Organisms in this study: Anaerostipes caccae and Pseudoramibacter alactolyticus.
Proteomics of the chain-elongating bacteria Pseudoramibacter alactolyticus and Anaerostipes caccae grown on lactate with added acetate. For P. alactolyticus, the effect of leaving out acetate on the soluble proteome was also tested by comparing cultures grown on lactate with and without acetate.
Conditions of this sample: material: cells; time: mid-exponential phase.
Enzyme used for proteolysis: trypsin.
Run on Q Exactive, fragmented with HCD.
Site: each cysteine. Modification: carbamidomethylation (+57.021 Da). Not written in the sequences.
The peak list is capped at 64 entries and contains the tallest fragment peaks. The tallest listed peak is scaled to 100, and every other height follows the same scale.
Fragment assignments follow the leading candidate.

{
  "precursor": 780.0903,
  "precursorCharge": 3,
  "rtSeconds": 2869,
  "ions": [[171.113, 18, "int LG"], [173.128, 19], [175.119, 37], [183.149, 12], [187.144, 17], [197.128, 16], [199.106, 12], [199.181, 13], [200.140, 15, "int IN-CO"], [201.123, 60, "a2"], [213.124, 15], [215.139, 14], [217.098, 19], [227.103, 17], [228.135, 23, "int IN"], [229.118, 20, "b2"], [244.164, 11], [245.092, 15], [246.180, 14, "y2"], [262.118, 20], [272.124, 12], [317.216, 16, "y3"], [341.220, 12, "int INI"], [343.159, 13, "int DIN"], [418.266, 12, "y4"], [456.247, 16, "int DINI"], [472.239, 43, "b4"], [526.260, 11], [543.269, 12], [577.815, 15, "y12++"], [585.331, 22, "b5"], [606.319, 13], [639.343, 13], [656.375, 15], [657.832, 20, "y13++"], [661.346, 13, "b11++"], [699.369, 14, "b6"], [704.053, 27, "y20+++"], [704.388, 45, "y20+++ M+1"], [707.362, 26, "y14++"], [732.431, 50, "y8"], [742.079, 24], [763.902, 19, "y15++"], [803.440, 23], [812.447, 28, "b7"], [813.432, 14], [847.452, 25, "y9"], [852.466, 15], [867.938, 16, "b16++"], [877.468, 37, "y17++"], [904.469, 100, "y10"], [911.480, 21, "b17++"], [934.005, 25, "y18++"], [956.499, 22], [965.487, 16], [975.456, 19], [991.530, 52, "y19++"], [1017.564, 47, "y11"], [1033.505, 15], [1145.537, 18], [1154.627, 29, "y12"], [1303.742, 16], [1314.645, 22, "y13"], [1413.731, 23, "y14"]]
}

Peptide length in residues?
It contains 22 residues.

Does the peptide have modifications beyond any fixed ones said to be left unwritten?
Yes, deamidation on N14.

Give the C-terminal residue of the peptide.
Lysine [K].

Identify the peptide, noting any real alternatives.
DIKDINIIVCHLGN(deam)GASVTAVK
Confidence: 99%
Could also be: none